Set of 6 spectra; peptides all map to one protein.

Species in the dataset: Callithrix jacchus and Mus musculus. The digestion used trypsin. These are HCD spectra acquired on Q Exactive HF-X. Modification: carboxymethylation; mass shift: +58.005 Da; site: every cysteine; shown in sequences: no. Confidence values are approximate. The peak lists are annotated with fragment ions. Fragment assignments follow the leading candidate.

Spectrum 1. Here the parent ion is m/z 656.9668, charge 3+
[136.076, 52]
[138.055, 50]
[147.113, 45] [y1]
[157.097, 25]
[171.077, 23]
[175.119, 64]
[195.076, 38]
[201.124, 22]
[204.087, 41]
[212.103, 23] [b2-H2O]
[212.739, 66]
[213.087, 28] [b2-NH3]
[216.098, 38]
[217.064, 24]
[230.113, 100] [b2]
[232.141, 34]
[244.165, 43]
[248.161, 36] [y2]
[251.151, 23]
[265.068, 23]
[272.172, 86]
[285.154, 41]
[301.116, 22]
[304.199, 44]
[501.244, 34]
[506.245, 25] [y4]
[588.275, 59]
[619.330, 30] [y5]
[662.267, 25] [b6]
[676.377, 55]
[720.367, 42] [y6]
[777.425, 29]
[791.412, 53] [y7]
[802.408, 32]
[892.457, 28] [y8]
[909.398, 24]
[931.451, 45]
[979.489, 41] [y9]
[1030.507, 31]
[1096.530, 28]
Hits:
1. TQTDSEAQESTATLEETK, probability 99%
Another precursor seems to contribute: GVQVETISPGDGR [z=2] - 157.10 = b2; 175.12 = y1; 232.14 = y2; 285.15 = b3; 501.24 = y5; 588.28 = y6; 802.41 = y8; 931.45 = y9; 1030.51 = y10

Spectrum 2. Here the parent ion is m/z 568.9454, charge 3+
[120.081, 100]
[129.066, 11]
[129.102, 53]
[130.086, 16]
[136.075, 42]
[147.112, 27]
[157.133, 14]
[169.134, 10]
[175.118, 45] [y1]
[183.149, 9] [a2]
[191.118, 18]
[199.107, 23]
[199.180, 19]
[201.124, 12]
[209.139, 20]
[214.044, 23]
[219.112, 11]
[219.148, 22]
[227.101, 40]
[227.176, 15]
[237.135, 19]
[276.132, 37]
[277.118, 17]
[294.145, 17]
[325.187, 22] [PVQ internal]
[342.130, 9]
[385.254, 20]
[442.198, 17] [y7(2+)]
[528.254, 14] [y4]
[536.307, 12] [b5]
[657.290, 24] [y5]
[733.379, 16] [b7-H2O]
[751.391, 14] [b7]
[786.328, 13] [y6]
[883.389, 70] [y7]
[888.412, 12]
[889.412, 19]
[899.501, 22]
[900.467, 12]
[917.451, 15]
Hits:
1. IPEPVQSAPEEESHR, probability 99%

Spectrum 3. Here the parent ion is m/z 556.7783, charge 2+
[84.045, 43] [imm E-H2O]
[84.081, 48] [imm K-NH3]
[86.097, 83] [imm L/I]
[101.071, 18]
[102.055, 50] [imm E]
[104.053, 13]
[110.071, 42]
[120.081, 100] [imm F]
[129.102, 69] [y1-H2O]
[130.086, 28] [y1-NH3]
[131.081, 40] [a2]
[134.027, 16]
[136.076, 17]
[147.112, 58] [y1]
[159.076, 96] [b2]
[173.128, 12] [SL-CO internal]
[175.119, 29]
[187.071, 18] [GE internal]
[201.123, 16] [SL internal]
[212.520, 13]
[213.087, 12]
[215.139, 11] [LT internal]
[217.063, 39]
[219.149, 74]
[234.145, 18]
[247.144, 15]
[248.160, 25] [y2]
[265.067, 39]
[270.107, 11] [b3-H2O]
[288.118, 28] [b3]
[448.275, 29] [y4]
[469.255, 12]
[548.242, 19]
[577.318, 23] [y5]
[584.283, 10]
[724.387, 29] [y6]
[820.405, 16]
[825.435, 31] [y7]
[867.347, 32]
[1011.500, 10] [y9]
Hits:
1. TGETFESLTK, probability 99%

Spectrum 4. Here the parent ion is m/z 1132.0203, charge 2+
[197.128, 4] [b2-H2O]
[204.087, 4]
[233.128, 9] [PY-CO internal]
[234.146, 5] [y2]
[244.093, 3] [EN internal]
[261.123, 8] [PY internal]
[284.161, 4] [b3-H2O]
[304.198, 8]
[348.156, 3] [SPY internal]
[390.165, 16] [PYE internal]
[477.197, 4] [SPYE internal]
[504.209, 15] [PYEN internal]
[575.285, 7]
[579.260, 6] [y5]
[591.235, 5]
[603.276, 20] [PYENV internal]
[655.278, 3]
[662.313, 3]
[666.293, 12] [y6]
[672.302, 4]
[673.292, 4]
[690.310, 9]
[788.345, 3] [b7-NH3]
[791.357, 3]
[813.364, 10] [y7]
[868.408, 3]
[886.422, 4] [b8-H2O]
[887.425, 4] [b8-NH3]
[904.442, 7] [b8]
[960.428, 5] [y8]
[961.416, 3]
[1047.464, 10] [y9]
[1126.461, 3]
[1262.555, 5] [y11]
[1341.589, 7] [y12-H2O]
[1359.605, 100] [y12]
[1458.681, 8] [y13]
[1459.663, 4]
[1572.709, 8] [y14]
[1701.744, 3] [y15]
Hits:
1. ITSPYENVPSQSFFSSEESK, probability 99%

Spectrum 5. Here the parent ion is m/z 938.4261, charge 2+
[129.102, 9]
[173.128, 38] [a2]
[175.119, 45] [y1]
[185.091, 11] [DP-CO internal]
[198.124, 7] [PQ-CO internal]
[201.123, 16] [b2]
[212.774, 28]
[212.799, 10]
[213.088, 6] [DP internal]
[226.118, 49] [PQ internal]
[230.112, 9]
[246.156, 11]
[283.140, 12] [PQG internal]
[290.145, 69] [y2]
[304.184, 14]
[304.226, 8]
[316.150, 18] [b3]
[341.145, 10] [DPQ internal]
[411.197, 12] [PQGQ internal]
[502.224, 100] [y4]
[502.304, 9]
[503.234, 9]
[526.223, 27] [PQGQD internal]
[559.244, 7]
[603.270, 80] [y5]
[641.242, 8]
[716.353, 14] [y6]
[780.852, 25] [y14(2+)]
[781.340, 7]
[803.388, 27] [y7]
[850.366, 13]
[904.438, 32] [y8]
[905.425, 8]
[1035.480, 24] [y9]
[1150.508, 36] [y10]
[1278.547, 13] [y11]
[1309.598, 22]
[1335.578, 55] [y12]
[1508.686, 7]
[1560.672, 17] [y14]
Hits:
1. TVDPQGQDMTSITPDDR, probability 99%

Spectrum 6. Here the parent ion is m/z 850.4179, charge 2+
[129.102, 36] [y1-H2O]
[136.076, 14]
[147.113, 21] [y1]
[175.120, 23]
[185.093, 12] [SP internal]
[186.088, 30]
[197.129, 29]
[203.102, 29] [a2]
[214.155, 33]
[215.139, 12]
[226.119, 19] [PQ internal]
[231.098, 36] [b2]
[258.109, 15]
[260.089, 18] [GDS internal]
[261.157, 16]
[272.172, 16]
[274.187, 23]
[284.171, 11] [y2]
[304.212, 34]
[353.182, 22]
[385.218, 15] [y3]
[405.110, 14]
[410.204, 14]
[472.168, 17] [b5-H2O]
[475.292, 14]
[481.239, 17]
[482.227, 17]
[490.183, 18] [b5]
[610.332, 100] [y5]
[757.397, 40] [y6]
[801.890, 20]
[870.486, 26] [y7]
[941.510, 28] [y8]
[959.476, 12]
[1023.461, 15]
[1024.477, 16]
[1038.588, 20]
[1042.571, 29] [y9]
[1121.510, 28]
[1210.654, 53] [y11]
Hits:
1. TEGDSPATALFPQTHK, probability 99%

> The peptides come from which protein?
Ankyrin-2 isoform 1 (ANK2, U3FYB0, Callithrix jacchus).